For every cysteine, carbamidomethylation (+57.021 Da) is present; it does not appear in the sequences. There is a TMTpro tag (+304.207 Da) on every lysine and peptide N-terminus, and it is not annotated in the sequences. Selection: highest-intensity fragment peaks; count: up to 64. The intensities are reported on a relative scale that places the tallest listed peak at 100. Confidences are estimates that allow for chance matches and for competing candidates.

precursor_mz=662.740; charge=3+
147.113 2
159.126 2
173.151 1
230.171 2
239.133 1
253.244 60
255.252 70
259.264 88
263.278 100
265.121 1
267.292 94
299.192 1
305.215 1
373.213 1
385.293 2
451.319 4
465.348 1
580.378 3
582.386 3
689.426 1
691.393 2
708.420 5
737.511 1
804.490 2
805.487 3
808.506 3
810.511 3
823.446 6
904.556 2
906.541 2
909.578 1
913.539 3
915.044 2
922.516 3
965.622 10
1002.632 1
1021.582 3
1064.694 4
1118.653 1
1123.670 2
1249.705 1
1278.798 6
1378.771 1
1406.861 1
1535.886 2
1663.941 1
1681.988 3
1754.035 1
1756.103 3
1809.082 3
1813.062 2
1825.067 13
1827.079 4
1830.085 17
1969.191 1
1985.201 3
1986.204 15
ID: KLDVVDQEK (high)
Monoisotopic mass: 1985.1979 Da; Explained intensity: 12%; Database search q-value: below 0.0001
Peak annotations:
  451.319 y1 +K
  708.420 y3 +QE
  823.446 y4 +D
  922.516 y5 +V
  1021.582 y6 +V
  1249.705 y8 +LD
  737.511 b1 +K
  965.622 b3 +LD
  1064.694 b4 +V
  582.386 b5++ +V
  1278.798 b6 +D
  1406.861 b7 +Q
  1535.886 b8 +E
  691.393 y3-NH3
  1986.204 prec
  305.215 tag ion

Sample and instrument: The biological material was derived from Cricetulus griseus. Recorded for this sample: run type: fraction series; strain: CHO-K1 GS; material: cells; extract: tryptic peptides, high pH reversed-phase fraction; fraction: fraction 3. Peptides were produced with trypsin as the protease. Acquired on timsTOF Pro.